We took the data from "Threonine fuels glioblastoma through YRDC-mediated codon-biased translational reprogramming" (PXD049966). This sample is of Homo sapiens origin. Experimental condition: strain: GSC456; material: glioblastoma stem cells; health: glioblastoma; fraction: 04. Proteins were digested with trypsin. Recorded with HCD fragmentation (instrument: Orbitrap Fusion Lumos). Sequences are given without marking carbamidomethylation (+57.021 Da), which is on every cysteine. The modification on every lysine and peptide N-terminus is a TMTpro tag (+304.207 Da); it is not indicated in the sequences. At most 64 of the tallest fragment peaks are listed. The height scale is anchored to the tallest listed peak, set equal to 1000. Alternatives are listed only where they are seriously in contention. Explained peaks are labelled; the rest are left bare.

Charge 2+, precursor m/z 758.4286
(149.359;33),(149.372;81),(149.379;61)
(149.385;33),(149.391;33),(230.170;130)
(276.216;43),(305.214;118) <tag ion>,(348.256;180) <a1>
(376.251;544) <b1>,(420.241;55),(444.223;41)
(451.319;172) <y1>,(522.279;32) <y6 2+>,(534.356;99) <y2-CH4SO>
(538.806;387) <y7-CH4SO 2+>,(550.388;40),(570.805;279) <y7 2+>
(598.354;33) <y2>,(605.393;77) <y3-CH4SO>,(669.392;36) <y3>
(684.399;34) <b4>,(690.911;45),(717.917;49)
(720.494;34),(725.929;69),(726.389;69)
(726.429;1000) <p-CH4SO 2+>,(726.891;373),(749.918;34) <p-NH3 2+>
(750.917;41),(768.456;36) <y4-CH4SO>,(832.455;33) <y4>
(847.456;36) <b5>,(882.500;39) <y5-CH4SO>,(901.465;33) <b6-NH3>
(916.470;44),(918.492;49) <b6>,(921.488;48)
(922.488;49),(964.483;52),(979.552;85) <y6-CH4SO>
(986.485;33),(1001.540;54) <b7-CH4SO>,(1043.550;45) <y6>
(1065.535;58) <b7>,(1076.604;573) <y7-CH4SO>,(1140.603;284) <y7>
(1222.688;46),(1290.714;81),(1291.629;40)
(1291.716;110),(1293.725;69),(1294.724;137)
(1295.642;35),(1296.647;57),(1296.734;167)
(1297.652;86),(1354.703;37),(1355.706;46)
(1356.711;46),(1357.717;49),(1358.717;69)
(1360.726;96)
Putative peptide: APPNYAM(ox)K
ID confidence: 0.99
Close rivals: none close
Formula: C56[13C]14H112N12[15N]4O18S | Calculated mass: 1514.8412 Da | Precursor mass error: +0.9 ppm | Source protein: RNA polymerase-associated protein RTF1 homolog (RTF1, Q92541) | Protein's organism: Homo sapiens | Observed mass: 1514.843 Da | Order taken from the database: P3-N4